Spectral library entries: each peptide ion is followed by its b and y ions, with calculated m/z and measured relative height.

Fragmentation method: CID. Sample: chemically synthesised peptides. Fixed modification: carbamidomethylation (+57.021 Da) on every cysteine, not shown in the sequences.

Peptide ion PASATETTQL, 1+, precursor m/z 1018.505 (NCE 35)
#1 (327.166, 1) (b4)
#2 (428.214, 11) (b5)
#3 (557.257, 23) (b6)
#4 (591.298, 4) (y5)
#5 (658.304, 19) (b7)
#6 (692.346, 6) (y6)
#7 (759.352, 22) (b8)
#8 (763.383, 6) (y7)
#9 (850.415, 9) (y8)
#10 (887.411, 100) (b9)
#11 (921.452, 2) (y9)

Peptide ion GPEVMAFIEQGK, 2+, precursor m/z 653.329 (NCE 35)
#1 (204.134, 6) (y2)
#2 (284.124, 24) (b3)
#3 (332.193, 18) (y3)
#4 (361.198, 1) (y6^2)
#5 (383.193, 23) (b4)
#6 (396.716, 7) (y7^2)
#7 (461.235, 56) (y4)
#8 (462.236, 8) (y8^2)
#9 (511.771, 2) (y9^2)
#10 (514.233, 40) (b5)
#11 (574.320, 42) (y5)
#12 (576.292, 4) (y10^2)
#13 (585.270, 52) (b6)
#14 (624.818, 89) (y11^2)
#15 (721.388, 80) (y6)
#16 (732.339, 28) (b7)
#17 (792.425, 94) (y7)
#18 (845.423, 42) (b8)
#19 (923.466, 100) (y8)
#20 (974.465, 26) (b9)
#21 (1022.534, 22) (y9)
#22 (1102.524, 18) (b10)
#23 (1151.577, 6) (y10)
#24 (1159.545, 9) (b11)

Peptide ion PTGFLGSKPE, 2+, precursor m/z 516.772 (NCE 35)
#1 (199.108, 29) (b2)
#2 (245.113, 100) (y2)
#3 (256.129, 17) (b3)
#4 (259.134, 1) (y5^2)
#5 (315.676, 4) (y6^2)
#6 (373.208, 25) (y3)
#7 (389.211, 3) (y7^2)
#8 (394.719, 4) (b8^2)
#9 (403.198, 71) (b4)
#10 (417.721, 4) (y8^2)
#11 (443.245, 13) (b9^2)
#12 (460.240, 31) (y4)
#13 (468.245, 9) (y9^2)
#14 (517.262, 2) (y5)
#15 (573.303, 14) (b6)
#16 (630.346, 99) (y6)
#17 (660.335, 17) (b7)
#18 (777.414, 16) (y7)
#19 (788.430, 63) (b8)
#20 (834.436, 100) (y8)
#21 (935.483, 30) (y9)

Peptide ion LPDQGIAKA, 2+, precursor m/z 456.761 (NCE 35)
#1 (201.639, 2) (y4^2)
#2 (211.144, 6) (b2)
#3 (218.150, 4) (y2)
#4 (289.187, 7) (y3)
#5 (326.171, 6) (b3)
#6 (351.693, 2) (y7^2)
#7 (400.219, 100) (y8^2)
#8 (402.271, 4) (y4)
#9 (412.237, 11) (b8^2)
#10 (511.251, 2) (b5)
#11 (587.351, 9) (y6)
#12 (624.335, 7) (b6)
#13 (695.372, 19) (b7)
#14 (702.378, 17) (y7)
#15 (799.431, 18) (y8)
#16 (823.467, 3) (b8)